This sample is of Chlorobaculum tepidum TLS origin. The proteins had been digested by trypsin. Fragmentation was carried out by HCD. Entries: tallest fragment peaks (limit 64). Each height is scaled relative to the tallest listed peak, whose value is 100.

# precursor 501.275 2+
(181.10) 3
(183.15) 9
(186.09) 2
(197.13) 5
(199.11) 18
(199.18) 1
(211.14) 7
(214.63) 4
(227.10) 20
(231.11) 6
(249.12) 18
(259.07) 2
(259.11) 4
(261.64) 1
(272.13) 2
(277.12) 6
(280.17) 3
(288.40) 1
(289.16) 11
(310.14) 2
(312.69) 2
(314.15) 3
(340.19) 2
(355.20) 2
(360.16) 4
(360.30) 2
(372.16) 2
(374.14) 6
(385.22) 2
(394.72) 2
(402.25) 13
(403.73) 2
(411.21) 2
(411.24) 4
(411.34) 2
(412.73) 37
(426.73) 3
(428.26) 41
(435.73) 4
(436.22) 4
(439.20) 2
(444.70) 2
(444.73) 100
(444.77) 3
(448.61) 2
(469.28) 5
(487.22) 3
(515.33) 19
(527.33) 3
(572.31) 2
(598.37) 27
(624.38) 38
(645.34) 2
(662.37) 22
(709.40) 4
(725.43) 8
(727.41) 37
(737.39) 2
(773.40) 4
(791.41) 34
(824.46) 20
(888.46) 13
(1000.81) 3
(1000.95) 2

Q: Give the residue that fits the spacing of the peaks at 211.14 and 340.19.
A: The gap equals 129.05 and corresponds to glutamate (E), which has a residue mass of 129.04.

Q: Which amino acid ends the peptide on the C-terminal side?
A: The residue is arginine (R).

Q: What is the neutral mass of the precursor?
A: That works out to 1000.535 Da: (m/z − 1.00728) × 2.

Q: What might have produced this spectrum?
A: {"LPEM(ox)LLNR": 0.99}

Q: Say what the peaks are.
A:
m/z 444.73: y7++
m/z 727.41: y6-CH4SO
m/z 412.73: y7-CH4SO++
m/z 791.41: y6
m/z 598.37: y5-CH4SO
m/z 662.37: y5
m/z 227.10: int(PE)
m/z 824.46: y7-CH4SO
m/z 515.33: y4
m/z 199.11: int(PE-CO)
m/z 402.25: y3
m/z 888.46: y7
m/z 289.16: y2
m/z 183.15: a2
m/z 211.14: b2
m/z 374.14: int(PEM(ox))
m/z 469.28: precursor-CH4SO++
m/z 773.40: y6-H2O
m/z 435.73: y7-H2O++
m/z 436.22: y7-NH3++
m/z 487.22: b4
m/z 272.13: y2-NH3
m/z 385.22: y3-NH3
m/z 340.19: b3
m/z 645.34: y5-NH3

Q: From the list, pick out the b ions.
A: b2, b3 and b4.

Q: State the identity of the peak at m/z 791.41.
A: The m/z 791.41 peak is y6, meaning the last 6 residues (EMLLNR), charge 1+.